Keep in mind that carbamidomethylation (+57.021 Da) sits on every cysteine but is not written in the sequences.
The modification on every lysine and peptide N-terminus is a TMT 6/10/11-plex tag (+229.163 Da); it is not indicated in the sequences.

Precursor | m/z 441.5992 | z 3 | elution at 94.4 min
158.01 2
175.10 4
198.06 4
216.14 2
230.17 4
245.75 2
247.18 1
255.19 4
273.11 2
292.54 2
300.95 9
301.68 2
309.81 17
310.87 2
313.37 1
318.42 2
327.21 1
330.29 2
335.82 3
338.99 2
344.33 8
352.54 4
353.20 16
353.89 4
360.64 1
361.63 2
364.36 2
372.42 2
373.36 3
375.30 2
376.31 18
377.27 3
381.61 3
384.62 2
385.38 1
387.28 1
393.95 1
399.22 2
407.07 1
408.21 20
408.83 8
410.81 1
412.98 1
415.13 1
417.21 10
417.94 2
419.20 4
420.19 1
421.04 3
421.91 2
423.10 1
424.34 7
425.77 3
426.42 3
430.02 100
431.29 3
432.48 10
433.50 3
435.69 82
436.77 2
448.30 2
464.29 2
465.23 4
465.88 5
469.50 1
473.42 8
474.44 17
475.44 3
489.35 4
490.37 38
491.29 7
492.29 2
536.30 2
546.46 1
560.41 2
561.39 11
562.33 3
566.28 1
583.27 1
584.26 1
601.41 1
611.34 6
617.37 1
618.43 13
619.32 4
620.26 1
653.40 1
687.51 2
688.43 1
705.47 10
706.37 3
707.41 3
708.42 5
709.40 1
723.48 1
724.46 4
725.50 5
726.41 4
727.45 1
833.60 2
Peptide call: FLNASANK
P(correct): 75%
Other possibilities: other [25%]
Interpreted peaks: 376.31 y_1, 408.21 b_6-H2O++ or y_6-H2O++, 417.21 y_6++ or b_6++, 435.69 precursor-H2O+++, 490.37 y_2 or b_2, 561.39 y_3, 562.33 y_3 iso1

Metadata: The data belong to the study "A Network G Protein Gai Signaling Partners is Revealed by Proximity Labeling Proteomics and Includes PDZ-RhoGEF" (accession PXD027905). The sample was obtained from Homo sapiens. The enzyme used for digestion was trypsin. Setup: Orbitrap Fusion, CID. MS2 resolution: low (0.5 m/z tolerance).